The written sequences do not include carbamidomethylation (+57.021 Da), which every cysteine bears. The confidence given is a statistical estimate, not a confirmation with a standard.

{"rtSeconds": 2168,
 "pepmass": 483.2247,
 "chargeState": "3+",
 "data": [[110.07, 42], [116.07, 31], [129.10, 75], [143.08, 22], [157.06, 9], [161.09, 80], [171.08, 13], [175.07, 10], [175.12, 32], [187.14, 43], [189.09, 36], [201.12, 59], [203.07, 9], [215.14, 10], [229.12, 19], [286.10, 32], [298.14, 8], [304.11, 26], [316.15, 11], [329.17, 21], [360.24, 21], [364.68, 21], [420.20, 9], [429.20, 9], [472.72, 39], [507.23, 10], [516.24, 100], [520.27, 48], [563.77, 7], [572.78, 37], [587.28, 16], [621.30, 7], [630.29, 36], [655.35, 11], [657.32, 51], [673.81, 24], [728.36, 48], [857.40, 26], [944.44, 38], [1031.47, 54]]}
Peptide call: TSDLSSEAHCGKR
ID confidence: 0.99
Mods: only the fixed ones | Error: +0.1 ppm | Intensity explained: 82% | Backbone bonds with an ion: 11 of 12 | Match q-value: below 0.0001 | Neutral mass: 1446.652 Da | Order not shown by the fragments: G11-K12
Ions assigned:
y(1)+: 175.12
y(3)+: 360.24
y(4)+: 520.27
y(5)+: 657.32
y(5)++: 329.17
y(6)+: 728.36
y(6)++: 364.68
y(7)+: 857.40
y(7)++: 429.20
y(8)+: 944.44
y(8)++: 472.72
y(9)+: 1031.47
y(9)++: 516.24
y(10)++: 572.78
y(11)++: 630.29
y(12)++: 673.81
b(2)+: 189.09
b(3)+: 304.11
y(7)-H2O++: 420.20
y(9)-H2O++: 507.23
y(10)-H2O++: 563.77
b(2)-H2O+: 171.08
b(3)-H2O+: 286.10
a(2)+: 161.09
internal SS-H2O: 157.06
internal SS: 175.07
internal LS: 201.12
internal SD: 203.07
internal DL: 229.12
internal SDL-H2O: 298.14
internal SDL: 316.15
imm. H: 110.07

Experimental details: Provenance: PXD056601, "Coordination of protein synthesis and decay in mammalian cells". Sample: Mus musculus. Proteolysis was carried out with trypsin. Instrument: Orbitrap Exploris 480, HCD.